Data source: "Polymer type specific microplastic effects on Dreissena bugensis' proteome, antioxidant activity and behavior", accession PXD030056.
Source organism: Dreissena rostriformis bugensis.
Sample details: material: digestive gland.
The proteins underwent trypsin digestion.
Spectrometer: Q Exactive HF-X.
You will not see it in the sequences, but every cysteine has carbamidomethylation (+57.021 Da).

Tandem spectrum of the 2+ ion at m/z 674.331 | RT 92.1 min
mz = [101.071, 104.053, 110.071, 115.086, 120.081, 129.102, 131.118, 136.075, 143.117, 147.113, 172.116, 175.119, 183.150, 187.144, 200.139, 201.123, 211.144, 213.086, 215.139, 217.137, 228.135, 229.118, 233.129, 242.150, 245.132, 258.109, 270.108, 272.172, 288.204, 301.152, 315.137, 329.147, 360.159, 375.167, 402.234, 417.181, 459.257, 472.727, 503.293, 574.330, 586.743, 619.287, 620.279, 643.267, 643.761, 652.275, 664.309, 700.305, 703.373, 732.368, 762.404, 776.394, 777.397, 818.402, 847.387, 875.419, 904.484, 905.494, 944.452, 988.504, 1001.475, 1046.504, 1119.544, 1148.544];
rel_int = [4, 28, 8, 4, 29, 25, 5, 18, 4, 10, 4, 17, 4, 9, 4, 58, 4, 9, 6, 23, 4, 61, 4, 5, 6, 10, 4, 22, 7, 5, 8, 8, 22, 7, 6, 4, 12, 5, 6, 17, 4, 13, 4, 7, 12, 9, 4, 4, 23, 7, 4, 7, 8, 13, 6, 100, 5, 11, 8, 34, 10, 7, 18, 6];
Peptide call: DIMIGDEASQLR, secure, 99%
PTMs: none | Formula: C55H94N16O21S | Monoisotopic mass: 1346.6500 Da | Matched intensity: 54%
Fragment matches: 875.419: y8 | 229.118: b2 | 201.123: a2 | 988.504: y9 | 104.053: M immonium | 703.373: y6 | 217.137: internal IM-CO | 360.159: b3 | 1119.544: y10 | 574.330: y5 | 175.119: y1 | 818.402: y7 | 288.204: y2 | 503.293: y4 | 245.132: internal IM | 242.150: internal QL | 101.071: Q immonium | 417.181: internal MIGD